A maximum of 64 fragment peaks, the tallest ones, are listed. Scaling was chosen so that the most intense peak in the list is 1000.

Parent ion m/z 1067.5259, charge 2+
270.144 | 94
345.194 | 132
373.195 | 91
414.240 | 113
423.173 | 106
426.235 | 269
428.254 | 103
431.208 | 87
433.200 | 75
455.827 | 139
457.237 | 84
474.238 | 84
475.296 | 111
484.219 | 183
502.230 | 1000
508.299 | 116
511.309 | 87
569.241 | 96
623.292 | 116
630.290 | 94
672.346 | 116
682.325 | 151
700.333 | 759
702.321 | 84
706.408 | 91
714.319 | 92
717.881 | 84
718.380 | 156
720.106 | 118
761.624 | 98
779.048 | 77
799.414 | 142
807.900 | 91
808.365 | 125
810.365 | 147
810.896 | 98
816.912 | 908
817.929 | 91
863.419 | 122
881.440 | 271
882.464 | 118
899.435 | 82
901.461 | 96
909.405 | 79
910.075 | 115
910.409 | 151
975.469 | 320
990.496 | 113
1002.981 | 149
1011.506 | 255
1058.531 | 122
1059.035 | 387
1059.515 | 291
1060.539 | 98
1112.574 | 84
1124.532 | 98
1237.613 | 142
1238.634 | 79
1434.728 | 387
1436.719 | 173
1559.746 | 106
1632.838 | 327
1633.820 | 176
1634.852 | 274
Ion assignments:
y7	808.365
y8	909.405
y13	1434.728
y15	1632.838
y15++	816.912
y16++	881.440
y18++	975.469
b4	373.195
b5	502.230
b7	700.333
b10	1011.506
b11	1112.574
y15-H2O++	807.900
b5-H2O	484.219
b7-H2O	682.325
a4	345.194
a5	474.238
p-H2O++	1058.531
p-NH3++	1059.035
Top hit: LAGMEPTPTLTLTGQDEFGR
Estimated confidence: very likely
Next best: n/a
Modifications: none
Formula: C92H148N24O32S
Theoretical neutral mass: 2133.0412 Da
Error: -1.9 ppm
Backbone bonds with an ion: 8 of 19
Precursor neutral mass: 2133.037 Da
Residues whose order the peaks leave open: L1-A2, G3-M4, P6-T7, P8-L10, G14-R20

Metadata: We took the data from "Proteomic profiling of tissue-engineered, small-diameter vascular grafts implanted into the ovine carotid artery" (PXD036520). Species sampled: Ovis aries. Digestion: trypsin. Note that the instrument was timsTOF Pro.